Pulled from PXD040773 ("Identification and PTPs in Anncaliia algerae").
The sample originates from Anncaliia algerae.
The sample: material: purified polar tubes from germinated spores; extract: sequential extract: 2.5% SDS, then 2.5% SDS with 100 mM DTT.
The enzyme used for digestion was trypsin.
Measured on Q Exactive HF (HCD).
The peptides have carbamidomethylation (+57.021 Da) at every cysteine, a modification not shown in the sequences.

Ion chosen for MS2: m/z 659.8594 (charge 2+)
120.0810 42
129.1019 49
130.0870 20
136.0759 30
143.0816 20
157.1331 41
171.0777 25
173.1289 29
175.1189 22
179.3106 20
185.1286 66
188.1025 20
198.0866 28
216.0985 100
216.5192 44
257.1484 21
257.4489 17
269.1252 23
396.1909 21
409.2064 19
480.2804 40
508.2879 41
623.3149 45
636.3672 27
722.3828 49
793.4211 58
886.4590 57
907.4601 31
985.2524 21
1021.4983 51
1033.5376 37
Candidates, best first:
- LALNNAVDLGYR (confidence 0.99)
Mods: none | Formula: C58H95N17O18 | Calculated mass: 1317.7041 Da | Error: +0.1 ppm | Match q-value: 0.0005 | From protein: NADP-dependent oxidoreductase domain-containing protein (H312_02683, A0A059EY04) | Neutral mass: 1317.704 Da | Residues the ladder does not order: L1-A2, L9-Y11
Assignments: 175.12 (y1), 508.29 (y4), 623.31 (y5), 722.38 (y6), 793.42 (y7), 907.46 (y8), 1021.50 (y9), 185.13 (b2), 157.13 (a2), 136.08 (immonium Y)